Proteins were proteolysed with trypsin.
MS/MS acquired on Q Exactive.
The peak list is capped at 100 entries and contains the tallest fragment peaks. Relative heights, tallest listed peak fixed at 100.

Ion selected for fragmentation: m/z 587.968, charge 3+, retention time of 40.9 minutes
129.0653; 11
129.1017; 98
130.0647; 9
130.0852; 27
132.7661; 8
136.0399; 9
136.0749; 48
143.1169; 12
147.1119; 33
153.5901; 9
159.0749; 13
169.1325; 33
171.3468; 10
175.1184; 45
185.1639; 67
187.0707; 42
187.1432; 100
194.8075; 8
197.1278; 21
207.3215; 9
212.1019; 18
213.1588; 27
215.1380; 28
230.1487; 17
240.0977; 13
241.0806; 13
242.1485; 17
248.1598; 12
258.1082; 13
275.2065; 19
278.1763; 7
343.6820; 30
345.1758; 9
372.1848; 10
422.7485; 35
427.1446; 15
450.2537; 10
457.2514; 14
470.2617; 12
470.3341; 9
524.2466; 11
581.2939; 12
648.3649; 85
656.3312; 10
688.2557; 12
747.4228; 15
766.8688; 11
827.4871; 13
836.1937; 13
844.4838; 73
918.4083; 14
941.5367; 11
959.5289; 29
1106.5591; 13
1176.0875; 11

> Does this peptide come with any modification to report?
No, there is none to report.

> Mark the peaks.
129.1017	y1-H2O
130.0852	y1-NH3
147.1119	y1
185.1639	a2
213.1588	b2
275.2065	y2
422.7485	y9++
470.2617	b4
648.3649	y7
656.3312	b6
747.4228	y8
766.8688	y15-NH3++
844.4838	y9
918.4083	b8
959.5289	y10

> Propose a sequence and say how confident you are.
VLQEGEFDPVGGSATKK
Estimated confidence: confident
Other contenders: n/a

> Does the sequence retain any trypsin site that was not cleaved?
1, on the C-terminal side of K16.

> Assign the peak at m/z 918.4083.
That peak, m/z 918.4083, is b8: the first 8 residues (VLQEGEFD), charge 1+.

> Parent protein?
DNA-binding protein Fis / transcriptional regulator, Fis family (NITMOv2_0458, A0A0K2G7P6), residues 444 to 460.